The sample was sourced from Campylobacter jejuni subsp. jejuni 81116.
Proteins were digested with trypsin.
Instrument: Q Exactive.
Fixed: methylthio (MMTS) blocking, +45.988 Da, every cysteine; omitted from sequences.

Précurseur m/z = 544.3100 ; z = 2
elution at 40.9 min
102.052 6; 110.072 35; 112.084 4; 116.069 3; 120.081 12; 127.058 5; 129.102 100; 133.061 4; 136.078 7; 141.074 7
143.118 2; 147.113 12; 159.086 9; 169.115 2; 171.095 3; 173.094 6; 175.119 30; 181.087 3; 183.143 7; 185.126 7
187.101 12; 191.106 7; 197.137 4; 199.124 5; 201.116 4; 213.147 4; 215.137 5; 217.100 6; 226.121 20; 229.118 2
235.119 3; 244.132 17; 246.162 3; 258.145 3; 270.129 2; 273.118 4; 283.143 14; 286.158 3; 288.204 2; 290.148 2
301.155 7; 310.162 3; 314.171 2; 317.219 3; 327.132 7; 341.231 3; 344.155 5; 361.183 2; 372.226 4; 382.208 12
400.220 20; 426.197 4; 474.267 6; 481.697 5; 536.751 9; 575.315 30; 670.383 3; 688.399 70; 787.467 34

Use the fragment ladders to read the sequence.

Precursor m/z = 544.3100, charge = 2+, neutral mass = 1086.605 Da.

y series, read from the C-terminus, starting from water plus a proton (19.018):
y1 175.119: +156.101 = R
y2 290.148: +115.029 = D
y3 361.183: +71.035 = A
y4 474.267: +113.084 = L/I
y5 575.315: +101.048 = T
y6 688.399: +113.084 = L/I
y7 787.467: +99.068 = V
Gap between the last y ion and the whole peptide (MH+): 300.15 = an unresolved gap

The b series is read from the N-terminus and starts from a proton (1.007):
b(n) 301.155: +300.148 = an unresolved gap
b(n) 400.220: +99.065 = V

Together the steps give (300.148 Da)VLTLADR, with each open stretch written as its mass. L stands for leucine or isoleucine, which have the same mass.

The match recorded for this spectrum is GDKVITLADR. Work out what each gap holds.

GDK weighs 300.143, for the gap of 300.148.
Whole peptide: calculated 1086.603 Da, measured 1086.605.

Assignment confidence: 99%
Assigned peaks: 688.399 is y6, 787.467 is y7, 575.315 is y5, 175.119 is y1, 400.220 is b4, 283.143 is b3-H2O, 382.208 is b4-H2O, 301.155 is b3, 474.267 is y4, 344.155 is y3-NH3, 273.118 is y2-NH3, 372.226 is a4, 670.383 is y6-H2O, 361.183 is y3, 290.148 is y2